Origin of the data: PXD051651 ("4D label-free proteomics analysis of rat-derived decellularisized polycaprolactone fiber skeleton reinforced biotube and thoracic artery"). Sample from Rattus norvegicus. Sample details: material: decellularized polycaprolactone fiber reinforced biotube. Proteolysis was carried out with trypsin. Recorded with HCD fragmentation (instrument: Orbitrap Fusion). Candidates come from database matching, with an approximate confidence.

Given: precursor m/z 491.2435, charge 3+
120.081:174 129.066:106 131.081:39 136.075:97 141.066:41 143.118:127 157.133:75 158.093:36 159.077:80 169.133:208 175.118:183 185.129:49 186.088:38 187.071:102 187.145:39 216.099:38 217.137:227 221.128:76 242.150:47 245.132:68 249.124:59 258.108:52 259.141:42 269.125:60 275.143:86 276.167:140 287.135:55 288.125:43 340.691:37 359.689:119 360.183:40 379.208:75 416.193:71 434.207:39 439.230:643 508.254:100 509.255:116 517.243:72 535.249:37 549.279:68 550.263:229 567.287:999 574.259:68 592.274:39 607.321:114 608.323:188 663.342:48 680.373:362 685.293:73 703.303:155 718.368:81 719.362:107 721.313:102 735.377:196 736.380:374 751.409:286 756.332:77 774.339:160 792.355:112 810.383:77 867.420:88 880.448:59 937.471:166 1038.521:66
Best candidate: AGGTFTGEALQYTR (prob. 0.99)
Mods: none
Chemical formula: C64H98N18O22
Theoretical neutral mass: 1470.7103 Da
Intensity explained: 68%
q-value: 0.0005
Observed mass: 1470.709 Da
Order not fixed by the main ion series: A1-G2
Explained peaks:
120.081 174 Imm-F
129.066 106 b2
131.081 39 int GT-CO
136.075 97 Imm-Y
141.066 41 int GT-H2O
143.118 127 ?
157.133 75 int AL-CO
158.093 36 a3
159.077 80 int GT
169.133 208 ?
175.118 183 y1
185.129 49 int AL
186.088 38 b3
187.071 102 int GE
187.145 39 ?
216.099 38 int GGT
217.137 227 ?
221.128 76 int TF-CO
242.150 47 int LQ
245.132 68 ?
249.124 59 int TF
258.108 52 int GEA
259.141 42 y2-NH3
269.125 60 b4-H2O
275.143 86 y4-H2O++
276.167 140 y2
287.135 55 b4
288.125 43 ?
340.691 37 y5++
359.689 119 ?
360.183 40 ?
379.208 75 ?
416.193 71 b5-H2O
434.207 39 b5
439.230 643 y3
508.254 100 ?
509.255 116 ?
517.243 72 b6-H2O
535.249 37 b6
549.279 68 y4-H2O
550.263 229 y4-NH3
567.287 999 y4
574.259 68 b7-H2O
592.274 39 b7
607.321 114 ?
608.323 188 ?
663.342 48 y5-NH3
680.373 362 y5
685.293 73 ?
703.303 155 b8-H2O
718.368 81 ?
719.362 107 ?
721.313 102 b8
735.377 196 ?
736.380 374 ?
751.409 286 y6
756.332 77 ?
774.339 160 b9-H2O
792.355 112 b9
810.383 77 ?
867.420 88 ?
880.448 59 y7
937.471 166 y8
1038.521 66 y9